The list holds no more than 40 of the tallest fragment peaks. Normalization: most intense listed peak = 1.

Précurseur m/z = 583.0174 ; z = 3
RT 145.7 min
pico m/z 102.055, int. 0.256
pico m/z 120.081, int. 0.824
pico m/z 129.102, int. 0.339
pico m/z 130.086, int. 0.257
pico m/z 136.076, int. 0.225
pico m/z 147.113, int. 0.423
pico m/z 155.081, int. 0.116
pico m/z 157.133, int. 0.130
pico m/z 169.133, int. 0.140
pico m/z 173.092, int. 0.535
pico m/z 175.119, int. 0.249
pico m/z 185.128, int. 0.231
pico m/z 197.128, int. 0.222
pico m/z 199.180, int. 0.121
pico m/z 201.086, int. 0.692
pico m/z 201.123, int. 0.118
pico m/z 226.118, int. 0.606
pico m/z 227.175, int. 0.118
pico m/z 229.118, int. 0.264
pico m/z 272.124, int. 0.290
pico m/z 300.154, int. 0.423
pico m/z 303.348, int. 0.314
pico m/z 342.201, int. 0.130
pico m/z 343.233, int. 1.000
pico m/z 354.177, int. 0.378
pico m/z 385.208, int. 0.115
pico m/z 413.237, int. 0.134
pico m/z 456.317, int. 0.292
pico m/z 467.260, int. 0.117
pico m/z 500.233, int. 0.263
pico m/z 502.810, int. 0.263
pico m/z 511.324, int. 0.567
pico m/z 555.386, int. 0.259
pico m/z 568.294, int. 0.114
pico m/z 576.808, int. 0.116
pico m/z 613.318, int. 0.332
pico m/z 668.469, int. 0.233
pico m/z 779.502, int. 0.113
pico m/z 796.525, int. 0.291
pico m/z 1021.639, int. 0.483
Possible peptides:
- AEALDLLPQQLVLPVK [almost certain, 99%]
Mods: none | Formula: C81H139N19O23 | Calculated monoisotopic mass: 1746.0291 Da | Share of listed intensity explained: 84% | Bonds covered: 12 of 15 | Precursor neutral mass: 1746.030 Da
Ion assignments:
pico m/z 102.055, int. 0.256 "immonium E"
pico m/z 120.081, int. 0.824 "unknown"
pico m/z 129.102, int. 0.339 "y1-H2O"
pico m/z 130.086, int. 0.257 "y1-NH3"
pico m/z 136.076, int. 0.225 "unknown"
pico m/z 147.113, int. 0.423 "y1"
pico m/z 155.081, int. 0.116 "unknown"
pico m/z 157.133, int. 0.130 "int(AL-CO)"
pico m/z 169.133, int. 0.140 "int(PV-CO)"
pico m/z 173.092, int. 0.535 "a2"
pico m/z 175.119, int. 0.249 "unknown"
pico m/z 185.128, int. 0.231 "int(AL)"
pico m/z 197.128, int. 0.222 "int(PV)"
pico m/z 199.180, int. 0.121 "int(LL-CO)"
pico m/z 201.086, int. 0.692 "b2"
pico m/z 201.123, int. 0.118 "int(LD-CO)"
pico m/z 226.118, int. 0.606 "int(PQ)"
pico m/z 227.175, int. 0.118 "int(LL)"
pico m/z 229.118, int. 0.264 "int(LD)"
pico m/z 272.124, int. 0.290 "b3"
pico m/z 300.154, int. 0.423 "int(ALD)"
pico m/z 303.348, int. 0.314 "unknown"
pico m/z 342.201, int. 0.130 "int(LDL)"
pico m/z 343.233, int. 1.000 "y3"
pico m/z 354.177, int. 0.378 "int(PQQ)"
pico m/z 385.208, int. 0.115 "b4"
pico m/z 413.237, int. 0.134 "int(ALDL)"
pico m/z 456.317, int. 0.292 "y4"
pico m/z 467.260, int. 0.117 "int(LPQQ)"
pico m/z 500.233, int. 0.263 "b5"
pico m/z 502.810, int. 0.263 "y9-NH3²⁺"
pico m/z 511.324, int. 0.567 "y9²⁺"
pico m/z 555.386, int. 0.259 "y5"
pico m/z 568.294, int. 0.114 "unknown"
pico m/z 576.808, int. 0.116 "unknown"
pico m/z 613.318, int. 0.332 "b6"
pico m/z 668.469, int. 0.233 "y6"
pico m/z 779.502, int. 0.113 "y7-NH3"
pico m/z 796.525, int. 0.291 "y7"
pico m/z 1021.639, int. 0.483 "y9"

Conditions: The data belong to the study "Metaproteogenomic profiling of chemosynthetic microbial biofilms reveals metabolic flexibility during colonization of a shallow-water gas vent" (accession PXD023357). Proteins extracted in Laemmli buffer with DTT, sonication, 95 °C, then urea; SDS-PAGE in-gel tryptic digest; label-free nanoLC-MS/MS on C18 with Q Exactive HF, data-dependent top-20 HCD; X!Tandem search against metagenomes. Recorded for this sample: organism: microbial mat metagenome (Epsilon- and Gammaproteobacteria); material: filamentous microbial biofilm; setting: shallow-water marine gas vent, about 3 m depth; extract: total protein, Laemmli buffer and urea, in-gel trypsin digest; method: label-free nanoLC-MS/MS, C18, Q Exactive HF, data-dependent acquisition. Protease: trypsin.